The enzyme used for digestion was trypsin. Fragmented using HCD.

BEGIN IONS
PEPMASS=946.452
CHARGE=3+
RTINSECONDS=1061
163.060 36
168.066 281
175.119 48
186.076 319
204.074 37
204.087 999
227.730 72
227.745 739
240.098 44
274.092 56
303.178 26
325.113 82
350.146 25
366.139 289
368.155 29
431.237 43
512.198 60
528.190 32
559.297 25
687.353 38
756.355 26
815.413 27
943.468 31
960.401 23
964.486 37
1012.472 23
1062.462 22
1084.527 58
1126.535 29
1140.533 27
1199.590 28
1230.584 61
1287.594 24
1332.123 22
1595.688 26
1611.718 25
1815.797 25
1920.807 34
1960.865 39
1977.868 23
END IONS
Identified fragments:
y1+: 175.119
y2+: 303.178
y3+: 431.237
y4+: 559.297
y5+: 687.353
y6+: 815.413
y7+: 943.468
b9+: 1126.535
y9+: 1199.590
Assignment: YPPQQQQQQQQQQQQQQQQQQR
Probability correct: 0.90
Could also be: none close
Mods: none
Calculated monoisotopic mass: 2836.3349 Da
Backbone bonds with an ion: 9 of 21
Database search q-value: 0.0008
Observed mass: 2836.334 Da
Residues whose order the peaks leave open: Y1-Q9